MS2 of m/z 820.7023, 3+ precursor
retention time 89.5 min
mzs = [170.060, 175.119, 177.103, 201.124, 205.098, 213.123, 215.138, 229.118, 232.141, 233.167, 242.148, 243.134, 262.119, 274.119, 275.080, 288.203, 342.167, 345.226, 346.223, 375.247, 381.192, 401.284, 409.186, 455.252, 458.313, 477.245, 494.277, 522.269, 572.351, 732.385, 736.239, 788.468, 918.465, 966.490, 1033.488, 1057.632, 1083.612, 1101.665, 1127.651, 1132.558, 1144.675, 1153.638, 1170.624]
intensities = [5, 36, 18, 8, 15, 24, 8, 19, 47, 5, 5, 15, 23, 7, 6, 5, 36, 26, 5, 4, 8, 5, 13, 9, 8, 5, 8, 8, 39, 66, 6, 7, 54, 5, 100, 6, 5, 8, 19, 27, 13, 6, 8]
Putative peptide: GFGFIEFDDNDAVDWC[+57.0215]NLIGR - near certain, 99%
PTMs: carbamidomethylation on C16
Calculated monoisotopic mass: 2459.0852 Da
Explained intensity: 70%
Cleavages seen: 13 of 20
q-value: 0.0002
Protein match: RRM domain-containing protein (DPMN_017848, A0A9D4S7U8)
Location: 200-220
Explained peaks: 1033.488 is y8; 732.385 is y6; 918.465 is y7; 232.141 is y2; 572.351 is y5; 175.119 is y1; 1132.558 is y9; 345.226 is y3; 262.119 is b3; 177.103 is a2; 205.098 is b2; 243.134 is int IE; 409.186 is b4; 494.277 is a5; 381.192 is a4; 458.313 is y4; 215.138 is int IE-CO; 522.269 is b5; 275.080 is int C[+57.0215]N

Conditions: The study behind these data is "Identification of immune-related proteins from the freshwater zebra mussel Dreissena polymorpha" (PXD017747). Species of origin: Dreissena polymorpha. enzyme=trypsin. Tandem mass spectra were obtained on Q Exactive HF.